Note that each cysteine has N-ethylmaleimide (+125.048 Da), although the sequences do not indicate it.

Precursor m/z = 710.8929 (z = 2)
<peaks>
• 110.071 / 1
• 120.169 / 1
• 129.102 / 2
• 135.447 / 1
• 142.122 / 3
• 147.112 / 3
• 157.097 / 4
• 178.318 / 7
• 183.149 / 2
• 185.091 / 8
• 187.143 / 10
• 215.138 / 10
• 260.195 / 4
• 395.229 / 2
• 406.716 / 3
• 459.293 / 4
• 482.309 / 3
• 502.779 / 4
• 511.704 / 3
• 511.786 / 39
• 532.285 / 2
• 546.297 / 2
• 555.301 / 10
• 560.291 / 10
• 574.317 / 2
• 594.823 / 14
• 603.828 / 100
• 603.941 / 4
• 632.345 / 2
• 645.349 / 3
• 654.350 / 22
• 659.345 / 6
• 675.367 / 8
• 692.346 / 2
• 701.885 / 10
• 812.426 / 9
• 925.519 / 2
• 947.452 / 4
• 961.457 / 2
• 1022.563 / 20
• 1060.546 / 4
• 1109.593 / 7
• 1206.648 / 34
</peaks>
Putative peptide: ITPSPLHTDAQLK, almost certain
Mods: none | Molecular formula: C63H105N17O20 | Theoretical neutral mass: 1419.7722 Da | Bonds covered: 10 of 12 | Precursor neutral mass: 1419.771 Da | Order not shown by the fragments: P5-L6, A10-Q11
Matched peaks: 110.07 is immonium H, 129.10 is y1-H2O, 147.11 is y1, 157.10 is internal-PS-CO, 185.09 is internal-PS, 187.14 is a2, 215.14 is b2, 260.20 is y2, 395.23 is internal-PSPL, 406.72 is y7(2+), 459.29 is y4, 502.78 is y9-H2O(2+), 511.79 is y9(2+), 532.29 is internal-PSPLH, 546.30 is y10-H2O(2+), 555.30 is y10(2+), 574.32 is y5, 594.82 is y11-H2O(2+), 603.83 is y11(2+), 645.35 is y12-H2O(2+), 654.35 is y12(2+), 675.37 is y6, 701.89 is precursor-H2O(2+), 812.43 is y7, 1022.56 is y9, 1109.59 is y10, 1206.65 is y11

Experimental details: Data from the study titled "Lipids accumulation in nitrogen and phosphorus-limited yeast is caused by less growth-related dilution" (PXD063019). The study covers Yarrowia lipolytica and Rhodotorula toruloides. The digesting enzyme was trypsin. Fragmentation method: HCD.